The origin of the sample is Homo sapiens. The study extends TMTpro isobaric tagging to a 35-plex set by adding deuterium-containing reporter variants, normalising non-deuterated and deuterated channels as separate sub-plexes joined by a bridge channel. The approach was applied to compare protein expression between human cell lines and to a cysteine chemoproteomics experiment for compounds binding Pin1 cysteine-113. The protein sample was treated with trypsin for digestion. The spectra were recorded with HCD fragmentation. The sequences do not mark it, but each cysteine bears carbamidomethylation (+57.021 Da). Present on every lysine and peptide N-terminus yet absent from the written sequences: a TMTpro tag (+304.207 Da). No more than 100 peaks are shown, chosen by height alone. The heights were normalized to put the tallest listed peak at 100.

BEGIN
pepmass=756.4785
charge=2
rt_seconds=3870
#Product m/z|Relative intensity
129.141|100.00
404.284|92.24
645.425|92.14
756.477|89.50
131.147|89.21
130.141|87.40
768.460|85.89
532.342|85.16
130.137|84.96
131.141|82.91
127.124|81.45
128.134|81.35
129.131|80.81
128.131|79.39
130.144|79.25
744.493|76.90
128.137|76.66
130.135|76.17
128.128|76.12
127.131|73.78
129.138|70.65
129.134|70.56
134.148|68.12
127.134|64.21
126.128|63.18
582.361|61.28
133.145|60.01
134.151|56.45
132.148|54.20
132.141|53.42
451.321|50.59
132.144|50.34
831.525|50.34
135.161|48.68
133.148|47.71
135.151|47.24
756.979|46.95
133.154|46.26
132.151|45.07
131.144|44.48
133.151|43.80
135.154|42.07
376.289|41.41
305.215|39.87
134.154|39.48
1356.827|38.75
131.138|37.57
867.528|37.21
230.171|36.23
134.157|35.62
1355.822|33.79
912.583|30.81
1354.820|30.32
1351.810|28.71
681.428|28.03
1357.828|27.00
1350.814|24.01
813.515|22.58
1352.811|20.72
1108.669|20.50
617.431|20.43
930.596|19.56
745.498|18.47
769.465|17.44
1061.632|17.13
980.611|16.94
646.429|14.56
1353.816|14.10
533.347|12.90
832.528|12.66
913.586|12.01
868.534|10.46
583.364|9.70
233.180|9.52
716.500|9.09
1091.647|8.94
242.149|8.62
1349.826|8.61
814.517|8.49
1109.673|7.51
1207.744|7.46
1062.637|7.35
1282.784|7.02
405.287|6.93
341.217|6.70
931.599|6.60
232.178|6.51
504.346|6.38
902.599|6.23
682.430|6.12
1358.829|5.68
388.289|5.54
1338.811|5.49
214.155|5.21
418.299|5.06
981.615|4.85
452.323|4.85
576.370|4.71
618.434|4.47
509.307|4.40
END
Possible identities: {"VQLVSVMK": 0.99}
Modified residues: only the fixed ones | Formula: C56[13C]14H124N12[15N]4O17S | Calculated mass: 1510.9402 Da | Explained intensity: 91% | Backbone bonds with an ion: 7 of 7 | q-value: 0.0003 | Protein's organism: Homo sapiens | Order not shown by the fragments: none
Peaks accounted for:
129.141: reporter ion
404.284: b1
645.425: b3
756.477: p 2+
131.147: reporter ion
130.141: reporter ion
768.460: y4
532.342: b2
130.137: reporter ion
131.141: reporter ion
127.124: reporter ion
128.134: reporter ion
129.131: reporter ion
128.131: reporter ion
130.144: reporter ion
744.493: b4
128.137: reporter ion
130.135: reporter ion
128.128: reporter ion
127.131: reporter ion
129.138: reporter ion
129.134: reporter ion
134.148: reporter ion
127.134: reporter ion
126.128: reporter ion
582.361: y2
133.145: reporter ion
134.151: reporter ion
132.148: reporter ion
132.141: reporter ion
451.321: y1
132.144: reporter ion
831.525: b5
135.161: reporter ion
133.148: reporter ion
135.151: reporter ion
756.979: p 2+ 13C
133.154: reporter ion
132.151: reporter ion
131.144: reporter ion
133.151: reporter ion
135.154: reporter ion
376.289: a1
305.215: whole tag
134.154: reporter ion
131.138: reporter ion
867.528: y5
134.157: reporter ion
912.583: b6-H2O
681.428: y3
813.515: b5-H2O
1108.669: y7
617.431: a3
930.596: b6
745.498: b4 13C
769.465: y4 13C
1061.632: b7
980.611: y6
646.429: b3 13C
533.347: b2 13C
832.528: b5 13C
913.586: b6-H2O 13C
868.534: y5 13C
583.364: y2 13C
716.500: a4
1091.647: y7-NH3
242.149: internal QL
814.517: b5-H2O 13C
1109.673: y7 13C
1062.637: b7 13C
405.287: b1 13C
341.217: internal QLV
931.599: b6 13C
504.346: a2
902.599: a6
682.430: y3 13C
214.155: internal QL-CO
981.615: y6 13C
452.323: y1 13C
618.434: a3 13C